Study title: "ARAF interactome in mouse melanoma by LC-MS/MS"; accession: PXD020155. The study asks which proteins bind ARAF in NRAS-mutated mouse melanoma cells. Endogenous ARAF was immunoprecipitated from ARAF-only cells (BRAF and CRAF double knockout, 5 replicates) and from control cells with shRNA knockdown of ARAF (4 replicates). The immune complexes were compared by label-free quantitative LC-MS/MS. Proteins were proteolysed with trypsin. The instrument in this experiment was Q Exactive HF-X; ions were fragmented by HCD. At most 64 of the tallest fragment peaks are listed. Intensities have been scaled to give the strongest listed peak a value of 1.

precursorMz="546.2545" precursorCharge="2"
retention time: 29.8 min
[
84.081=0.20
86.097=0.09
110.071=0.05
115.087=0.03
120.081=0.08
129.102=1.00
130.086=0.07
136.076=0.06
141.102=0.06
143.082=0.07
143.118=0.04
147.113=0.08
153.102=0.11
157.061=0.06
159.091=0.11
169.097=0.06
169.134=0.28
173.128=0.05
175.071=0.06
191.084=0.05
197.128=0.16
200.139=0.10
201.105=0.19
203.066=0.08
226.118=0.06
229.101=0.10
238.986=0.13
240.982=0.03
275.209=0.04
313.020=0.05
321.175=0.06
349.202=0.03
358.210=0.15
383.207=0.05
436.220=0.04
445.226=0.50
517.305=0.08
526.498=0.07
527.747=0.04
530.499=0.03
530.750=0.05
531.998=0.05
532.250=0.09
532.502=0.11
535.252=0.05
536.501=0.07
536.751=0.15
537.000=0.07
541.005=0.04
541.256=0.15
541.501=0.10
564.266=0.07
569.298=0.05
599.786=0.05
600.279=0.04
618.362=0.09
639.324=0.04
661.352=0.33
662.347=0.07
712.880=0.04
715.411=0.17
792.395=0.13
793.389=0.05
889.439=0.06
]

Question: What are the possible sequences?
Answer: SDPMGSPVSSK
Confidence in the match: high

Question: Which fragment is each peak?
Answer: 84.081 [K-17 immonium]; 129.102 [y1-18]; 130.086 [y1-17]; 147.113 [y1]; 175.071 [a2]; 203.066 [b2]; 321.175 [y3]; 436.220 [y9-18^2+]; 445.226 [y9^2+]; 517.305 [y5]; 661.352 [y7]; 792.395 [y8]; 889.439 [y9]